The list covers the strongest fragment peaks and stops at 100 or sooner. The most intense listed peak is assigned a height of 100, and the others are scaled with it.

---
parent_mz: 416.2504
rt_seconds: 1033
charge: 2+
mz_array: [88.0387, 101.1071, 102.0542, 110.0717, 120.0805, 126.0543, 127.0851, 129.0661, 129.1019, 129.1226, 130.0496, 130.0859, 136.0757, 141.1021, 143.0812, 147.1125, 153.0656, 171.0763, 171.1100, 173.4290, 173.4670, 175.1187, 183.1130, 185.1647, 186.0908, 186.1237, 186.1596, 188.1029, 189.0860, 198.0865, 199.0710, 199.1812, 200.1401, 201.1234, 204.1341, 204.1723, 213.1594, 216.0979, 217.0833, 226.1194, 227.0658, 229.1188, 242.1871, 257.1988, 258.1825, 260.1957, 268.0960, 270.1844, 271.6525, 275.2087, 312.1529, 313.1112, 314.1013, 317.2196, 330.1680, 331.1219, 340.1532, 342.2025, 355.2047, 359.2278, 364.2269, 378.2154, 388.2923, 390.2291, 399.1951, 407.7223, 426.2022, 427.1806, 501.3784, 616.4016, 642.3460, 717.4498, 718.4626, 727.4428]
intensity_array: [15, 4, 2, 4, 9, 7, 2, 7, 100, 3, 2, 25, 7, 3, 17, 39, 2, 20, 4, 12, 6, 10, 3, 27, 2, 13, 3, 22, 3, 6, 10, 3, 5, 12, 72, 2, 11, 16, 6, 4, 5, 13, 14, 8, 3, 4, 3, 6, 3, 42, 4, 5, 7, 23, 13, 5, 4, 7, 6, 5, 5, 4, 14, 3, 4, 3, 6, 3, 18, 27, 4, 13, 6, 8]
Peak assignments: y1 +K (147.1125), y2 +K (275.2087), y3 +I (388.2923), y4 +L (501.3784), y5 +D (616.4016), y6 +T (717.4498), y6²⁺ (359.2278), b2 +NT (216.0979), b3 +D (331.1219), y1-H2O (129.1019), y1-NH3 (130.0859), y2-H2O (257.1988), y2-NH3 (258.1825), b2-H2O (198.0865), b2-NH3 (199.0710), b3-H2O (313.1112), b3-NH3 (314.1013), b4-H2O (426.2022), b4-NH3 (427.1806), a2 (188.1029), int(TDL-H2O) (312.1529), int(TDL) (330.1680), int(DLI) (342.2025), immonium D (88.0387), immonium K (101.1071)
Peptide matches:
- NTDLIKK [98%]
PTMs: none; Calculated monoisotopic mass: 830.4862 Da; Error: +0.1 ppm; Matched intensity: 51%; Bonds covered: 6 of 6; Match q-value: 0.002; Species: Fusobacterium nucleatum; Order not fixed by the main ion series: none

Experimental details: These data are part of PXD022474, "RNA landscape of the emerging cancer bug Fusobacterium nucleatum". The analysed material came from Fusobacterium nucleatum subsp. nucleatum ATCC 23726. Experimental condition: strain: ATCC 23726. Cleaved with trypsin. The instrument was Orbitrap Fusion, and the fragmentation method was HCD.